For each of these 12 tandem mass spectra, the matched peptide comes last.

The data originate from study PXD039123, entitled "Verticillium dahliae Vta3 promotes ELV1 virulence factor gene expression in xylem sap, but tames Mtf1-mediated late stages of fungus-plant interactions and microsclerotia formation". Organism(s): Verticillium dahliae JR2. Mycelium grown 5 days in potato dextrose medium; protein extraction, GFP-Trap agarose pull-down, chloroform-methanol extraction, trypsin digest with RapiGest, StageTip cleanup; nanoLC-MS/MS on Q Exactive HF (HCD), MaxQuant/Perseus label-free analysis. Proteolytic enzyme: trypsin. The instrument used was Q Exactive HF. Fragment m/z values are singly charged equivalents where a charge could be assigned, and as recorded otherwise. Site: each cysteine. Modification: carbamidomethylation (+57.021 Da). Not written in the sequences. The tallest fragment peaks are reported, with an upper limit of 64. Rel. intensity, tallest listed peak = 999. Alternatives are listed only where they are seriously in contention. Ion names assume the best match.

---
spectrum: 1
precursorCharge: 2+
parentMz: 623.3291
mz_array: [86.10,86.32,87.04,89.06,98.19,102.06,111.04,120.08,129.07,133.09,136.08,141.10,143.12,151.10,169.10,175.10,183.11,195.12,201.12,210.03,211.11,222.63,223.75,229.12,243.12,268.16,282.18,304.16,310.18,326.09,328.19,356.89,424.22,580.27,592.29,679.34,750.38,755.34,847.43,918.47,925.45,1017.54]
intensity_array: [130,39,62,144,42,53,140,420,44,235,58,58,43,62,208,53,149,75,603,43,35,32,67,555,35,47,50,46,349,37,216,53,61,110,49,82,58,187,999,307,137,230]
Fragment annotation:
304.16: y2 +RE
580.27: y4 +FE
679.34: y5 +V
750.38: y6 +A
847.43: y7 +P
424.22: y7++
918.47: y8 +A
1017.54: y9 +V
229.12: b2 +EV
328.19: b3 +V
211.11: b2-H2O
310.18: b3-H2O
102.06: a1
201.12: a2
141.10: int AP-CO
169.10: int AP
268.16: int VAP
120.08: imm(F)
Peptide call: EVVAPAVFERE
Confidence: confident, 99%

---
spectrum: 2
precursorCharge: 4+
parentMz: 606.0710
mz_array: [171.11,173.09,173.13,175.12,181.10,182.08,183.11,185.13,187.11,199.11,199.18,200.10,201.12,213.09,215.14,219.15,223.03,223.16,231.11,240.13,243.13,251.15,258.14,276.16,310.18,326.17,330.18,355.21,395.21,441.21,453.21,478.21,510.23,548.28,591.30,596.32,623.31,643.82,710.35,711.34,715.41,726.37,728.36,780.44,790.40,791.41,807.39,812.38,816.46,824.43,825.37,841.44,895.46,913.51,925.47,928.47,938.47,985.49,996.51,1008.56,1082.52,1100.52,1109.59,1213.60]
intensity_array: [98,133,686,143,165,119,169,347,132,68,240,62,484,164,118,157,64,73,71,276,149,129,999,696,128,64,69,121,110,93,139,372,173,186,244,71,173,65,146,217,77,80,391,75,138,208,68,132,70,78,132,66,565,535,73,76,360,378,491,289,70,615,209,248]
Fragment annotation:
276.16: y2 +EK
478.21: y4 +SD
591.30: y5 +I
728.36: y6 +H
841.44: y7 +L
928.47: y8 +S
985.49: y9 +G
1100.52: y10 +D
1213.60: y11 +L
201.12: b2 +VT
258.14: y2-H2O
710.35: y6-H2O
183.11: b2-H2O
596.32: b11-NH3++
173.13: a2
185.13: int IA
213.09: int PD
223.16: int LH-CO
251.15: int LH
326.17: int PDI
453.21: int HISD
Peptide call: VTDNLRPDIALLDGSLHISDEK
Confidence: confident, 99%

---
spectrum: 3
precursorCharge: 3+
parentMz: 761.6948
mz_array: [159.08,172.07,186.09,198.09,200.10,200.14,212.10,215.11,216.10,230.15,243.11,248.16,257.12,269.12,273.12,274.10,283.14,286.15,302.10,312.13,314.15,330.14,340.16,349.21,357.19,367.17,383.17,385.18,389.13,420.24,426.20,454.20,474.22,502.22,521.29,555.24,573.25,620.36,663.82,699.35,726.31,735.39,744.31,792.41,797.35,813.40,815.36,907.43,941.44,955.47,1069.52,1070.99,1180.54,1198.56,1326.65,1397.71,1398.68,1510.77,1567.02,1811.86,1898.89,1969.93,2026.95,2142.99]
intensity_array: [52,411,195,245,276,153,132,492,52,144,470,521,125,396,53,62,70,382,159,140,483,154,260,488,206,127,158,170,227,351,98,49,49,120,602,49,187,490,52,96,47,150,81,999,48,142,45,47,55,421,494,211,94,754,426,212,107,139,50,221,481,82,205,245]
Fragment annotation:
248.16: y2 +TK
349.21: y3 +T
420.24: y4 +A
521.29: y5 +T
620.36: y6 +V
735.39: y7 +D
792.41: y8 +G
955.47: y9 +Y
1069.52: y10 +N
1198.56: y11 +E
1326.65: y12 +K
663.82: y12++
699.35: y13++ +A
1510.77: y14 +L
813.40: y15++ +D
1811.86: y17 +GE
1898.89: y18 +S
1969.93: y19 +A
2026.95: y20 +G
1070.99: y22++ +GG
200.10: b3 +AAG
257.12: b4 +G
314.15: b5 +G
385.18: b6 +A
230.15: y2-H2O
1180.54: y11-H2O
941.44: y18-NH3++
367.17: b6-H2O
454.20: b7-H2O
286.15: a5
357.19: a6
159.08: int AS
172.07: int GGG
186.09: int AGG
198.09: int GAS-H2O
200.14: int AK
216.10: int GAS
243.11: int AGGG
273.12: int GGAS
274.10: int SGE
302.10: int GED
389.13: int SGED
Peptide call: AAGGGASGEDLAKENYGDVTATTK
Confidence: confident, 99%

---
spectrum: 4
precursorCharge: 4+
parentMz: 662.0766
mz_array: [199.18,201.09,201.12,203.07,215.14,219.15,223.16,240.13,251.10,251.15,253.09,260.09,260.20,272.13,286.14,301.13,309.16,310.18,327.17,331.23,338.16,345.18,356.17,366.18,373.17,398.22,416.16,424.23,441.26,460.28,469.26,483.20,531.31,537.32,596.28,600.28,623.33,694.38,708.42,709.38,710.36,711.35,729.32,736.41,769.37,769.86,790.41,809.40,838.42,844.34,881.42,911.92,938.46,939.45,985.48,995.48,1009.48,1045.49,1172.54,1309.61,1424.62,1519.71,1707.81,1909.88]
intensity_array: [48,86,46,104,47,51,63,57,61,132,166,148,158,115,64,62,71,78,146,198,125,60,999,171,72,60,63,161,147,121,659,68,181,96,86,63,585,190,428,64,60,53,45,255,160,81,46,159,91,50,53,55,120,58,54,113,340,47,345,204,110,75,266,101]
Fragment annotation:
260.20: y2 +LK
331.23: y3 +A
460.28: y4 +E
531.31: y5 +A
694.38: y6 +Y
809.40: y7 +D
1009.48: y9 +AE
1172.54: y10 +Y
1309.61: y11 +H
1424.62: y12 +D
769.37: y13++ +I
1707.81: y15 +GI
911.92: y16++ +D
1909.88: y17 +S
356.17: b3 +AFH
469.26: b4 +L
623.33: b6 +PG
736.41: b7 +I
938.46: b9 +SD
995.48: b10 +G
1519.71: y13-H2O
338.16: b3-H2O
441.26: a4
708.42: a7
201.09: int AE
201.12: int IS
203.07: int SD
223.16: int HL-CO
251.15: int HL
253.09: int DH
260.09: int SDG
286.14: int DGI
301.13: int HY
366.18: int IDH
373.17: int GISD
416.16: int DHY
Peptide call: AFHLPGISDGIIDHYAEDYAEALK
Confidence: confident, 99%

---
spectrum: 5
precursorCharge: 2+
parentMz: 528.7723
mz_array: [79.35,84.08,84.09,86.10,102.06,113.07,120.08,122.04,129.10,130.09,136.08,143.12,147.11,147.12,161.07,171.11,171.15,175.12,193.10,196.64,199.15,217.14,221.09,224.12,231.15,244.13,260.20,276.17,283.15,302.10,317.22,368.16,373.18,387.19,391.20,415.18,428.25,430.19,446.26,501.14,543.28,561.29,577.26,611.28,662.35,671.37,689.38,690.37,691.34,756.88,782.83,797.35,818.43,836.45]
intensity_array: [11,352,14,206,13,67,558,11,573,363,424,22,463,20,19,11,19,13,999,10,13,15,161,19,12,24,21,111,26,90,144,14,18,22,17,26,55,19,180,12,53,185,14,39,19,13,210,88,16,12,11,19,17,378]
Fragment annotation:
147.11: y1 +K
260.20: y2 +I
317.22: y3 +G
446.26: y4 +E
561.29: y5 +D
689.38: y6 +K
836.45: y7 +F
221.09: b2 +GY
368.16: b3 +F
611.28: b5 +KD
797.35: b7 +EG
129.10: y1-H2O
130.09: y1-NH3
428.25: y4-H2O
543.28: y5-H2O
671.37: y6-H2O
193.10: a2
143.12: int GI-CO
171.11: int GI
244.13: int KD
276.17: int FK
302.10: int DEG
391.20: int FKD
415.18: int DEGI
430.19: int KDEG
84.08: imm(K-NH3)
86.10: imm(L/I)
102.06: imm(E)
120.08: imm(F)
136.08: imm(Y)
Peptide call: GYFKDEGIK
Confidence: confident, 99%

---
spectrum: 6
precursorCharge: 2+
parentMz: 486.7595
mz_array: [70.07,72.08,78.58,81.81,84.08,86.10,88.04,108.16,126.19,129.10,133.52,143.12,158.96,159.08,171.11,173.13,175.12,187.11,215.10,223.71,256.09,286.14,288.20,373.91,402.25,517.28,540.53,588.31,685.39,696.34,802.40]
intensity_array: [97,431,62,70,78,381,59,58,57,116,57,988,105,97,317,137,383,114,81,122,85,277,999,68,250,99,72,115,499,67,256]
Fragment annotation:
175.12: y1 +R
402.25: y3 +VQ
517.28: y4 +D
588.31: y5 +A
171.11: b2 +AV
286.14: b3 +D
143.12: a2
187.11: int VD-CO
215.10: int VD
72.08: imm(V)
88.04: imm(D)
Peptide call: AVDVADVQR
Confidence: confident, 99%

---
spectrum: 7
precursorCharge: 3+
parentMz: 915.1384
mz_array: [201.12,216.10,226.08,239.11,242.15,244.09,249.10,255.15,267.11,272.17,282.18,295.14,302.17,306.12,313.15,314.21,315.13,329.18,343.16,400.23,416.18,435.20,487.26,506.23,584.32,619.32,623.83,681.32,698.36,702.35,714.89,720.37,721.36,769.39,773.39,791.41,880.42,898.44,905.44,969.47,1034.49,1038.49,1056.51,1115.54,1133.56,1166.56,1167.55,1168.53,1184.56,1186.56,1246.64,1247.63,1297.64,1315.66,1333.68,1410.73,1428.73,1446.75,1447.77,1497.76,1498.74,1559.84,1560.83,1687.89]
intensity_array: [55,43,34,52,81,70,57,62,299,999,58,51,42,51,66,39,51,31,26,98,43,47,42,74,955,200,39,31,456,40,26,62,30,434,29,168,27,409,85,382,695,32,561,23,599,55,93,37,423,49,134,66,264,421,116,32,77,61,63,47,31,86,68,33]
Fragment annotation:
272.17: y2 +PR
400.23: y3 +Q
487.26: y4 +S
584.32: y5 +P
698.36: y6 +N
769.39: y7 +A
898.44: y8 +E
969.47: y9 +A
1056.51: y10 +S
1184.56: y11 +Q
1297.64: y12 +L
1410.73: y13 +L
1497.76: y14 +S
267.11: b2 +HE
435.20: b4 +PA
506.23: b5 +A
619.32: b6 +L
720.37: b7 +T
791.41: b8 +A
905.44: b9 +N
1034.49: b10 +E
1133.56: b11 +V
1246.64: b12 +L
623.83: b12++
1333.68: b13 +S
1446.75: b14 +L
1559.84: b15 +L
1687.89: b16 +Q
255.15: y2-NH3
681.32: y6-NH3
880.42: y8-H2O
1038.49: y10-H2O
1166.56: y11-H2O
1167.55: y11-NH3
249.10: b2-H2O
702.35: b7-H2O
773.39: b8-H2O
1115.54: b11-H2O
1315.66: b13-H2O
1428.73: b14-H2O
239.11: a2
201.12: int LS
216.10: int QS
226.08: int NE-H2O
242.15: int LQ
244.09: int NE
295.14: int PSQ-H2O
313.15: int PSQ
314.21: int LSL
315.13: int ANE
329.18: int LQS
343.16: int NEV
416.18: int TANE
Peptide call: HEPAALTANEVLSLLQSAEANPSQPR
Confidence: confident, 99%

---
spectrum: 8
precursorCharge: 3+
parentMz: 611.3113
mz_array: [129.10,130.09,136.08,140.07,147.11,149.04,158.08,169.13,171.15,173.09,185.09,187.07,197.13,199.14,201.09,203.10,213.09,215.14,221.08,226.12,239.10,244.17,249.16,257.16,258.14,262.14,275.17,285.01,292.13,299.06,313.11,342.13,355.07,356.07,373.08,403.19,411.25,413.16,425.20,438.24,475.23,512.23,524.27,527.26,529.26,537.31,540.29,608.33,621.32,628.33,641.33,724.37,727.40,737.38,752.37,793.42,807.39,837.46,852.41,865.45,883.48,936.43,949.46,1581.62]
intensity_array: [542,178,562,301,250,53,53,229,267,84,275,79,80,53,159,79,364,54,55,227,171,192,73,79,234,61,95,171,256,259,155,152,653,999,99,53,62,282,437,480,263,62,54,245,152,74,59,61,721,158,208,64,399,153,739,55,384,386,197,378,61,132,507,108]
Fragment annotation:
147.11: y1 +K
275.17: y2 +Q
438.24: y3 +Y
537.31: y4 +V
608.33: y5 +A
737.38: y6 +E
852.41: y7 +D
949.46: y8 +P
475.23: y8++
883.48: b8
129.10: y1-H2O
130.09: y1-NH3
257.16: y2-H2O
258.14: y2-NH3
213.09: b2-H2O
527.26: b5-H2O
752.37: b7-H2O
865.45: b8-H2O
203.10: a2
342.13: int PDE
413.16: int PDEA
512.23: int PDEAV
136.08: imm(Y)
Peptide call: ETTGRPQLPDEAVYQK
Confidence: confident, 99%

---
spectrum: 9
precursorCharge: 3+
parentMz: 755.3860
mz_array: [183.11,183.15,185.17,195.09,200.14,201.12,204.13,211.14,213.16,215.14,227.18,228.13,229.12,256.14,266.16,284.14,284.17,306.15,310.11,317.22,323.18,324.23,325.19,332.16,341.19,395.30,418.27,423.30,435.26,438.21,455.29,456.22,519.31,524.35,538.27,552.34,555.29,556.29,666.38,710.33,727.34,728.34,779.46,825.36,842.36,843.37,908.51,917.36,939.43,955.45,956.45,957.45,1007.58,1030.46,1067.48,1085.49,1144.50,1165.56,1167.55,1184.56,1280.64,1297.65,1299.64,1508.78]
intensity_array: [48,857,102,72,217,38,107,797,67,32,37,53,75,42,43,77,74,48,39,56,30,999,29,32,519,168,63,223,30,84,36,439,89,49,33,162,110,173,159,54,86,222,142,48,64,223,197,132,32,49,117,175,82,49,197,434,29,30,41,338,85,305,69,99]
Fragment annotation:
204.13: y2 +GK
317.22: y3 +I
418.27: y4 +T
519.31: y5 +T
666.38: y6 +F
779.46: y7 +L
908.51: y8 +E
1007.58: y9 +V
228.13: b2 +NL
325.19: b3 +P
201.12: y4-NH3++
200.14: a2
Peptide call: NLPWSTSNEDLVELFTTIGK
Confidence: fairly confident, 90%

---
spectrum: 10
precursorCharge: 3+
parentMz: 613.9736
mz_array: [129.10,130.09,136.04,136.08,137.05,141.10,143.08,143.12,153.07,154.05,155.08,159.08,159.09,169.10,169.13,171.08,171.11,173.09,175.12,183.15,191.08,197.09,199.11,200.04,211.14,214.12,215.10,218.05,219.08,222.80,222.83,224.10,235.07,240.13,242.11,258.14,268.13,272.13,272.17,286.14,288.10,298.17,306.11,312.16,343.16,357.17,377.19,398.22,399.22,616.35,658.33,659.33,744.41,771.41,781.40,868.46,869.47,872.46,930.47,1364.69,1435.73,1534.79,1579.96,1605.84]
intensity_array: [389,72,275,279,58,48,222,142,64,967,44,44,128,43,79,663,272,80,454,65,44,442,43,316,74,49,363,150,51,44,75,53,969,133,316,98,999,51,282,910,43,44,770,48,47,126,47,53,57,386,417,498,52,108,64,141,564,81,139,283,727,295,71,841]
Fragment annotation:
175.12: y1 +R
1364.69: y11
1435.73: y12 +A
1534.79: y13 +V
1605.84: y14 +A
235.07: b2 +SM[Oxidation]
306.11: b3 +A
658.33: y5-NH3
771.41: y6-NH3
872.46: y7-NH3
171.08: b2-CH4SO
242.11: b3-CH4SO
288.10: b3-H2O
240.13: int VAS-H2O
258.14: int VAS
357.17: int IEN
159.09: imm(W)
Peptide call: SM[Oxidation]AVASTTWTIENTRR
Confidence: fairly confident, 90%

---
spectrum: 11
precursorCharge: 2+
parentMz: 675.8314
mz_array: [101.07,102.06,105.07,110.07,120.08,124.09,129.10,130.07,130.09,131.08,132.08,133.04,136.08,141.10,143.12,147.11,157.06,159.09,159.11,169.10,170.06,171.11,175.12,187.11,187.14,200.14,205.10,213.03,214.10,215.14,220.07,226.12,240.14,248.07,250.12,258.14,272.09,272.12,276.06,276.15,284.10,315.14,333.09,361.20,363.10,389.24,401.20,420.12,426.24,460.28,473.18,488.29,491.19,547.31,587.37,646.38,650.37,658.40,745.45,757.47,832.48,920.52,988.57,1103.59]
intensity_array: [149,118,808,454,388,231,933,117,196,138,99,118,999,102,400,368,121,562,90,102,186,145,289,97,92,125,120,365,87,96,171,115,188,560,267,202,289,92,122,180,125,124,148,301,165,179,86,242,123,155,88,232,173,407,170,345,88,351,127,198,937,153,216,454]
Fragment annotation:
147.11: y1 +K
276.15: y2 +E
389.24: y3 +L
460.28: y4 +A
547.31: y5 +S
646.38: y6 +V
745.45: y7 +V
832.48: y8 +S
988.57: y10 +GV
1103.59: y11 +D
248.07: b2 +SC
363.10: b3 +D
420.12: b4 +G
129.10: y1-H2O
130.09: y1-NH3
258.14: y2-H2O
220.07: a2
272.12: int DGV
333.09: int CDG
401.20: int SALE
102.06: imm(E)
133.04: imm(C(cam))
Peptide call: SCDGVSVVSALEK
Confidence: confident, 99%

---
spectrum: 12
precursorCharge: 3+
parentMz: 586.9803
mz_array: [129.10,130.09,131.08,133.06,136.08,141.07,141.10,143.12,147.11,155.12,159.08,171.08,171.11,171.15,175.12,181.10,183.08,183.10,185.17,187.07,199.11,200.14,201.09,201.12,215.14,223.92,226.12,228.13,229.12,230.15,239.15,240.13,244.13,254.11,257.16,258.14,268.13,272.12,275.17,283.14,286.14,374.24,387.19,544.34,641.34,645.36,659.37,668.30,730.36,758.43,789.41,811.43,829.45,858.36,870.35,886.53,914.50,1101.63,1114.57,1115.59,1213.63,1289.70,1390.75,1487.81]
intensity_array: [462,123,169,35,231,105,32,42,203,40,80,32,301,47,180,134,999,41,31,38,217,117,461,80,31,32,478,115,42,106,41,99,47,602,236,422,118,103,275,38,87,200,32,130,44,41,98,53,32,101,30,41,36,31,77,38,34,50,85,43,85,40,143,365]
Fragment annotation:
147.11: y1 +K
275.17: y2 +Q
374.24: y3 +V
544.34: y5 +AV
659.37: y6 +D
758.43: y7 +V
886.53: y8 +K
1101.63: y11 +GSA
1289.70: y13 +ST
645.36: y13++
1390.75: y14 +T
1487.81: y15 +P
201.09: b2 +[Acetyl]-AS
272.12: b3 +A
129.10: y1-H2O
130.09: y1-NH3
257.16: y2-H2O
258.14: y2-NH3
183.08: b2-H2O
254.11: b3-H2O
244.13: a3
131.08: int SA-CO
141.07: int SA-H2O
143.12: int AV-CO
159.08: int SA
171.11: int AV
181.10: int PT-H2O
187.07: int DA
199.11: int PT
200.14: int AK
228.13: int VQ
268.13: int PTS-H2O
286.14: int PTS
387.19: int PTST
Peptide call: [Acetyl]-ASAPTSTGSAKVDAVVQK
Confidence: confident, 99%